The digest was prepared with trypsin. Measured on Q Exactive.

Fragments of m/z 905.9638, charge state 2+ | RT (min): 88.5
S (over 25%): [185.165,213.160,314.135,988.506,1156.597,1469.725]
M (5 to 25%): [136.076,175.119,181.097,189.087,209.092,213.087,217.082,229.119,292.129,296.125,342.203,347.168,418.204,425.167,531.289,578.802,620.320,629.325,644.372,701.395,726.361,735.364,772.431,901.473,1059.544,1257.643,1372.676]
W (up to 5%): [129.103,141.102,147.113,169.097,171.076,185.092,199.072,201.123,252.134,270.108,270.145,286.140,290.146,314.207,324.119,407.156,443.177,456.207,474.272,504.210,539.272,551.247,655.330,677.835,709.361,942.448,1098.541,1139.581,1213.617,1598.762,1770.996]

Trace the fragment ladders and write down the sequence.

Precursor: m/z 905.9638; charge: 2+; neutral mass: 1809.913 Da.

y fragments, read from the C-terminus, starting with one water and one proton (19.018):
y1 175.119: +156.101 = R
y2 290.146: +115.027 = D
y3 347.168: +57.022 = G
y4 418.204: +71.036 = A
y5 531.289: +113.085 = L/I
y6 644.372: +113.083 = L/I
y7 701.395: +57.023 = G
y8 772.431: +71.036 = A
y9 901.473: +129.042 = E
y10 988.506: +87.033 = S
y11 1059.544: +71.038 = A
y12 1156.597: +97.053 = P
y13 1257.643: +101.046 = T
y14 1372.676: +115.033 = D
y15 1469.725: +97.049 = P
y16 1598.762: +129.037 = E
From the final y ion to the full peptide (MH+): 212.16 = a gap that could be L/I + V

Stepping through the b ions from the N-terminus, beginning from a proton (1.007):
b2 213.160: +212.153 = a gap that could be L/I + V
b3 342.203: +129.043 = E
b? 655.330: +313.127 = a stretch that the mass alone does not identify

Sequence with mass gaps: <gap 212.153>EPDTPASEAGLLAGDR. Read L as L or I.

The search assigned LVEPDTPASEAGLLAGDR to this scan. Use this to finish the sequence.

The gap of 212.153 is LV, calculated 212.152.
Calculated mass 1809.911 Da; observed 1809.913 Da.

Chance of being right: 99%
Peak annotations: 141.102 is int PA-CO | 169.097 is int PA | 175.119 is y1 | 185.092 is int PD-CO | 185.165 is a2 | 189.087 is int DT-CO | 199.072 is int DT-H2O | 201.123 is int VE-CO | 213.087 is int PD | 213.160 is b2 | 217.082 is int DT | 229.119 is int VE | 252.134 is int TPA-H2O | 270.145 is int TPA | 290.146 is y2 | 296.125 is int PDT-H2O | 314.135 is int PDT | 314.207 is a3 | 342.203 is b3 | 347.168 is y3 | 418.204 is y4 | 443.177 is int EPDT | 456.207 is int PASEA | 531.289 is y5 | 578.802 is y12^2 | 620.320 is y13-H2O^2 | 629.325 is y13^2 | 644.372 is y6 | 655.330 is b6 | 677.835 is y14-H2O^2 | 701.395 is y7 | 726.361 is y15-H2O^2 | 735.364 is y15^2 | 772.431 is y8 | 901.473 is y9 | 988.506 is y10 | 1059.544 is y11 | 1156.597 is y12 | 1257.643 is y13 | 1372.676 is y14 | 1469.725 is y15 | 1598.762 is y16